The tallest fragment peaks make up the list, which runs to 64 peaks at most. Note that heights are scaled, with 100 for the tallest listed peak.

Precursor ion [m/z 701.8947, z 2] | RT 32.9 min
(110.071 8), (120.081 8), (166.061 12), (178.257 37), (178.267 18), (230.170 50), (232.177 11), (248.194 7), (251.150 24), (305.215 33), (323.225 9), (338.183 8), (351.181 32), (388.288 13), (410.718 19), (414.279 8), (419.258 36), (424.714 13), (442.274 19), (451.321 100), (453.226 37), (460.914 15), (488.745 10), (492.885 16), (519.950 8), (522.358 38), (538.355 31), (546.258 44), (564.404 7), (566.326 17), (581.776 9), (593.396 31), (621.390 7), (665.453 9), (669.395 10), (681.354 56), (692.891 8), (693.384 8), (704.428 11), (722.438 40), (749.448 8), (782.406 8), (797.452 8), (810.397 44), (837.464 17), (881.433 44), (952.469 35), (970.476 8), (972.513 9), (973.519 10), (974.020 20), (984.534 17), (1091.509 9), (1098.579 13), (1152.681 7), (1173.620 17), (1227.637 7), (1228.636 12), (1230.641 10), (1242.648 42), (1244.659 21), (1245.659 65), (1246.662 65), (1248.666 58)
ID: [+304.2071]-NFDEAAK[+304.2071]
Estimated probability: 99%
Calculated mass: 1401.7749 Da
Mass error: -0.1 ppm
Bonds covered: 6 of 6
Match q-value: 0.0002
Protein: Cytochrome c oxidase assembly factor 7 (Coa7, Q921H9)
Position in protein: 50-56
Neutral mass: 1401.775 Da
Order taken from the database: none
Annotated peaks: {"Imm-F": 120.08, "intact tag": 305.22, "b(1)+": 419.26, "y(1)+": 451.32, "y(2)+": 522.36, "b(2)+": 566.33, "y(3)+": 593.40, "b(3)+": 681.35, "prec-H2O++": 692.89, "prec-NH3++": 693.38, "y(4)-H2O+": 704.43, "y(4)+": 722.44, "a(4)+": 782.41, "b(4)+": 810.40, "y(5)+": 837.46, "b(5)+": 881.43, "b(6)+": 952.47, "y(6)+": 984.53}

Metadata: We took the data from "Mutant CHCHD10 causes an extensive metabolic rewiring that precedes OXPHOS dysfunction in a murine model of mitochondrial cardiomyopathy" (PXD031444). The material is from Mus musculus. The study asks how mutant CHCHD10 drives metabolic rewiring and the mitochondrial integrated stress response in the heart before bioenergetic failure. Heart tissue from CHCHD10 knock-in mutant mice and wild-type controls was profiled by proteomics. Proteins were proteolysed with trypsin. Fragment spectra were generated by HCD and measured on Orbitrap Fusion Lumos.